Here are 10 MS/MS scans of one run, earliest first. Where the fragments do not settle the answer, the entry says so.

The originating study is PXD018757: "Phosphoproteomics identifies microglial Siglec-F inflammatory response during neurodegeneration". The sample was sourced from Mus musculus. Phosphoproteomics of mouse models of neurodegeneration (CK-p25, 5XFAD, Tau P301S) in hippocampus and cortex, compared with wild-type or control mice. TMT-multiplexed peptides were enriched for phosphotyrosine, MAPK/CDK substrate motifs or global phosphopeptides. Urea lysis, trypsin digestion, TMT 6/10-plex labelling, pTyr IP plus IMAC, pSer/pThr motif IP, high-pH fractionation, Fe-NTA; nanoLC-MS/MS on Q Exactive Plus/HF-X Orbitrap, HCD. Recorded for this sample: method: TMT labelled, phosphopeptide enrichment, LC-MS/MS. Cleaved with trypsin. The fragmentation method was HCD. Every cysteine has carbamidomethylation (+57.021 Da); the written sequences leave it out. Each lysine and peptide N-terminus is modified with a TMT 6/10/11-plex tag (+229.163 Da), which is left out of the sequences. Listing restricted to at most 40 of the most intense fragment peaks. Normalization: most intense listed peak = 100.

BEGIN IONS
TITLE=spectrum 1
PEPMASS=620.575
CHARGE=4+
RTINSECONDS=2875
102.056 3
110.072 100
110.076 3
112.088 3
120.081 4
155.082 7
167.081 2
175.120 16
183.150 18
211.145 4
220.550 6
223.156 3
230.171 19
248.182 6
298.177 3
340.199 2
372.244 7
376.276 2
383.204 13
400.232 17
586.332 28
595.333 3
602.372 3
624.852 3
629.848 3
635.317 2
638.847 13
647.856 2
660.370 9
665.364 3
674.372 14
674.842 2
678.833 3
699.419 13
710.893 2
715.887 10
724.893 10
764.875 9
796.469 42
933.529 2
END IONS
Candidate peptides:
1. S[Phospho]KSQSSGSSATHPISVPGAR (prob. 40%)
2. SKS[Phospho]QSSGSSATHPISVPGAR (prob. 35%)
3. SKSQSSGS[Phospho]SATHPISVPGAR (prob. 5%)
4. SKSQSS[Phospho]GSSATHPISVPGAR (prob. 5%)
What each peak is under the best match: 110.072 [Imm-H] | 112.088 [Imm-R-NH3] | 155.082 [PG internal] | 175.120 [y1+] | 183.150 [PI-CO internal] | 211.145 [PI internal] | 230.171 [intact tag] | 298.177 [PIS internal] | 372.244 [b3-H3PO4++] | 383.204 [y4-NH3+] | 400.232 [y4+] | 586.332 [y6+] | 595.333 [b8-H3PO4++] | 635.317 [b8-H2O++] | 638.847 [b9-H3PO4++] | 674.372 [b10-H3PO4++] | 678.833 [b9-H2O++] | 699.419 [y7+] | 724.893 [b11-H3PO4++] | 764.875 [b11-H2O++] | 796.469 [y8+] | 933.529 [y9+]

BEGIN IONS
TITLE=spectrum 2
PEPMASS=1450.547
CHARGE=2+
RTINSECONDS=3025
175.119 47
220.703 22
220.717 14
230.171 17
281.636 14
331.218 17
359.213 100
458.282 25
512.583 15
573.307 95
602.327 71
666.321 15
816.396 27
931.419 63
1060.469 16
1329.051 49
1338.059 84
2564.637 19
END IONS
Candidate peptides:
1. EVDQDDEENS[Phospho]EEDEM[Oxidation]DSGTM[Oxidation]VR (prob. 80%)
What each peak is: 175.119 [y1+] | 230.171 [intact tag] | 331.218 [a1+] | 359.213 [b1+] | 458.282 [b2+] | 573.307 [b3+] | 602.327 [y6-CH4SO+] | 666.321 [y6+] | 816.396 [b5+] | 931.419 [b6+] | 1060.469 [b7+]

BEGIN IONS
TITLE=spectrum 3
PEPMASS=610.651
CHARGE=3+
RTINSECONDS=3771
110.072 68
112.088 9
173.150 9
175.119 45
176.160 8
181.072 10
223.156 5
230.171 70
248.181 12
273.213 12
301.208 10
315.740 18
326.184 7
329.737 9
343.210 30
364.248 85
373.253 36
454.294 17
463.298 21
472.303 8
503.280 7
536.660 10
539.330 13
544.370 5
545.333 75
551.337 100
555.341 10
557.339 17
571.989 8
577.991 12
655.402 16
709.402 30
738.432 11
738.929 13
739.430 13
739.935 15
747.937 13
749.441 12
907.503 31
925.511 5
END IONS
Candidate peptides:
1. AKS[Phospho]PTPSLS[Phospho]PAR (prob. 90%)
2. AKS[Phospho]PTPS[Phospho]LSPAR (prob. 5%)
What each peak is under the best match: 112.088 [Imm-R-NH3] | 175.119 [y1+] | 230.171 [intact tag] | 273.213 [a1+] | 301.208 [b1+] | 326.184 [y3-NH3+] | 329.737 [b2++] | 343.210 [y3+] | 364.248 [b3-H3PO4++] | 463.298 [b5-H3PO4++] | 503.280 [b5-H2O++] | 555.341 [b7-H3PO4++] | 577.991 [p-H3PO4+++] | 709.402 [y7-H3PO4+] | 907.503 [y9-H3PO4+]

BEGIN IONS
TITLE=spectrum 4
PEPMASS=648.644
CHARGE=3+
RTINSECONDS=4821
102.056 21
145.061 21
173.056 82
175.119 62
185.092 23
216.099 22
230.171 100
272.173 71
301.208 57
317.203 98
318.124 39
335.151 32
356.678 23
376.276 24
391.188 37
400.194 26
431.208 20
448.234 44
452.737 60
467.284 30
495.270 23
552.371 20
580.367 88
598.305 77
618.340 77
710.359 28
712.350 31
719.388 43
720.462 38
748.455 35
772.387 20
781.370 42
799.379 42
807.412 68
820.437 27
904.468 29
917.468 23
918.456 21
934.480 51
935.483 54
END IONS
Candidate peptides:
1. SPS[Phospho]DNSLNTTGIICR (prob. 95%)
What each peak is: 175.119 [y1+] | 230.171 [intact tag] | 317.203 [b1+] | 318.124 [y2-NH3+] | 335.151 [y2+] | 431.208 [y3-NH3+] | 448.234 [y3+] | 598.305 [b4-H3PO4+] | 618.340 [y5+] | 712.350 [b5-H3PO4+] | 719.388 [y6+] | 799.379 [b6-H3PO4+] | 820.437 [y7+] | 934.480 [y8+] | 935.483 [y8+ iso1]

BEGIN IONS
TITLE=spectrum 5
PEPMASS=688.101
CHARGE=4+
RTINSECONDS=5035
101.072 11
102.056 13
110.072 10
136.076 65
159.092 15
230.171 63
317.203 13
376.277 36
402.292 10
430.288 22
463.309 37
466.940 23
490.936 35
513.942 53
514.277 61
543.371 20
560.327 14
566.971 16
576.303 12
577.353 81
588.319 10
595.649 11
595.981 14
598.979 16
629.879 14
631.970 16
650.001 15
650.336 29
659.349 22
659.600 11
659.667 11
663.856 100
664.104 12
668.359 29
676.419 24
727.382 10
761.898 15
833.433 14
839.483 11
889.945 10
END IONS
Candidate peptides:
1. SILQEENRRDS[Phospho]WSYVNSK (prob. 50%)
2. SILQEENRRDSWS[Phospho]YVNSK (prob. 50%)
What each peak is under the best match: 101.072 [Imm-Q] | 102.056 [Imm-E] | 136.076 [Imm-Y] | 159.092 [Imm-W] | 230.171 [intact tag] | 317.203 [b1+] | 376.277 [y1+] | 402.292 [a2+] | 430.288 [b2+] | 463.309 [y2+] | 490.936 [b10+++] | 543.371 [b3+] | 560.327 [y3-NH3+] | 577.353 [y3+] | 676.419 [y4+] | 727.382 [b10-NH3++] | 839.483 [y5+]

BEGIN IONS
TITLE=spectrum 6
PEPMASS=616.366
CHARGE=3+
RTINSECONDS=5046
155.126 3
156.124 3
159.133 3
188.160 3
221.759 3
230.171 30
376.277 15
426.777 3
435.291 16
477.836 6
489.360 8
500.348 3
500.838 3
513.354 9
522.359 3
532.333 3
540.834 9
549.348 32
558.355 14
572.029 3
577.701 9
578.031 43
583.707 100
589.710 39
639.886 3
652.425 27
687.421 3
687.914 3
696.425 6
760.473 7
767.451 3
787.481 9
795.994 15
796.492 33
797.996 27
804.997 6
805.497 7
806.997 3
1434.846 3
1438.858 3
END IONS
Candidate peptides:
1. RKGS[Phospho]LDYLK (prob. 99%)
What each peak is: 230.171 [intact tag] | 376.277 [y1+] | 435.291 [b4-H3PO4++] | 489.360 [y2+] | 549.348 [b6-H3PO4++] | 583.707 [p-H3PO4+++] | 652.425 [y3+] | 687.421 [b8-H3PO4++] | 767.451 [y4+]

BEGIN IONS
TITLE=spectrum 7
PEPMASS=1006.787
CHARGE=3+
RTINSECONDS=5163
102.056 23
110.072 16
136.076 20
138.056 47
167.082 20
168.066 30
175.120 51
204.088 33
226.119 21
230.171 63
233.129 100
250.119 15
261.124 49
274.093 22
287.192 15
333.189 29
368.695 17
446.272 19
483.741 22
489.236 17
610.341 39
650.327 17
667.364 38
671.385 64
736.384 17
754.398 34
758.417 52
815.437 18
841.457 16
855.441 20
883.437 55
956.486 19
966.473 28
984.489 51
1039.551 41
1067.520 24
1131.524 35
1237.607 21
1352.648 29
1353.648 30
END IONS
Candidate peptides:
1. GPPEGSETM[Oxidation]PYIDES[Phospho]PTM[Oxidation]SPQLSAR (prob. 70%)
2. GPPEGSETM[Oxidation]PYIDESPT[Phospho]M[Oxidation]SPQLSAR (prob. 15%)
3. GPPEGSETM[Oxidation]PY[Phospho]IDESPTM[Oxidation]SPQLSAR (prob. 5%)
What each peak is under the best match: 102.056 [Imm-E] | 136.076 [Imm-Y] | 175.120 [y1+] | 226.119 [PQ internal] | 230.171 [intact tag] | 233.129 [PY-CO internal] | 261.124 [PY internal] | 287.192 [b1+] | 333.189 [y3+] | 446.272 [y4+] | 489.236 [PYID internal] | 610.341 [b4+] | 667.364 [b5+] | 671.385 [y6+] | 736.384 [b6-H2O+] | 754.398 [b6+] | 758.417 [y7+] | 841.457 [y8-CH4SO+] | 855.441 [a7+] | 883.437 [b7+] | 956.486 [a8+] | 966.473 [b8-H2O+] | 984.489 [b8+] | 1039.551 [y10-CH4SO+] | 1067.520 [b9-CH4SO+] | 1131.524 [b9+]

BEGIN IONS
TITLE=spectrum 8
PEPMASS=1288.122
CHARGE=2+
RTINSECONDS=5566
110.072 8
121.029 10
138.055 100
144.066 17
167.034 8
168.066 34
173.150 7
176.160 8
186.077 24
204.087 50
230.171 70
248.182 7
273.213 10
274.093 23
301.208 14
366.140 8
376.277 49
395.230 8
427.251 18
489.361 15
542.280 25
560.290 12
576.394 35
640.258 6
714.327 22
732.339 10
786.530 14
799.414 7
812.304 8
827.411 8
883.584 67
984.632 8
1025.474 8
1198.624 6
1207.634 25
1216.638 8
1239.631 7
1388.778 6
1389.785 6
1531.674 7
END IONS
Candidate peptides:
1. AGS[Phospho]DGDIM[Oxidation]DSSTETPPISIK (prob. 99%)
What each peak is: 230.171 [intact tag] | 273.213 [a1+] | 301.208 [b1+] | 376.277 [y1+] | 395.230 [PPIS internal] | 427.251 [b3-H3PO4+] | 489.361 [y2+] | 542.280 [b4-H3PO4+] | 576.394 [y3+] | 640.258 [b4+] | 714.327 [b6-H3PO4+] | 786.530 [y5+] | 812.304 [b6+] | 827.411 [b7-H3PO4+] | 883.584 [y6+] | 984.632 [y7+] | 1388.778 [y11+] | 1389.785 [y11+ iso1]

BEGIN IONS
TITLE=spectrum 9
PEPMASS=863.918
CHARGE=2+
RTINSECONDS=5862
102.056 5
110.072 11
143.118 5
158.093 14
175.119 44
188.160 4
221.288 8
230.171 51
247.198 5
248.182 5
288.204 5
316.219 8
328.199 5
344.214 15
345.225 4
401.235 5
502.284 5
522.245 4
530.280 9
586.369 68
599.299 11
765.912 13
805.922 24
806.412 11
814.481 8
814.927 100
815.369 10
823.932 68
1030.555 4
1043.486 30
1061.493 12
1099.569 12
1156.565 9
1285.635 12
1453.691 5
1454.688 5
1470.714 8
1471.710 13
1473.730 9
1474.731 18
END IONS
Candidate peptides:
1. NGES[Phospho]SELDLQGIR (prob. 98%)
What each peak is: 102.056 [Imm-E] | 158.093 [y1-NH3+] | 175.119 [y1+] | 230.171 [intact tag] | 288.204 [y2+] | 316.219 [a1+] | 328.199 [y3-NH3+] | 344.214 [b1+] | 345.225 [y3+] | 401.235 [b2+] | 502.284 [a3+] | 530.280 [b3+] | 586.369 [y5+] | 599.299 [b4-H3PO4+] | 814.481 [y7+] | 814.927 [p-H3PO4++] | 815.369 [b6-H3PO4+] | 1030.555 [y9+] | 1043.486 [b8-H3PO4+] | 1099.569 [y10-H3PO4+] | 1156.565 [b9-H3PO4+] | 1285.635 [y12-H3PO4+]

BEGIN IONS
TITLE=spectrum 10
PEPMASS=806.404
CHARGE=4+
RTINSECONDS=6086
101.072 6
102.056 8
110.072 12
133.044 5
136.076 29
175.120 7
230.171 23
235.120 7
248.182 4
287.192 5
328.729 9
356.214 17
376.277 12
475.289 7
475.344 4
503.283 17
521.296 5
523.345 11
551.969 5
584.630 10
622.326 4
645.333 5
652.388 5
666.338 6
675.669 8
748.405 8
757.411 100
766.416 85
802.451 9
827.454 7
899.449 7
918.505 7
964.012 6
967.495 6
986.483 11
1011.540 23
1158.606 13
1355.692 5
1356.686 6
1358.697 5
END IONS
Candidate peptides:
1. KS[Phospho]PSEARQDVDLCLVSSCEFK (prob. 85%)
What each peak is: 101.072 [Imm-Q] | 102.056 [Imm-E] | 133.044 [Imm-C(cam)] | 230.171 [intact tag] | 328.729 [b2-H3PO4++] | 376.277 [y1+] | 523.345 [y2+] | 584.630 [b11+++] | 622.326 [b12+++] | 652.388 [y3+] | 675.669 [b13+++] | 827.454 [b11-H3PO4++] | 899.449 [y5+] | 964.012 [b13-H3PO4++] | 986.483 [y6+]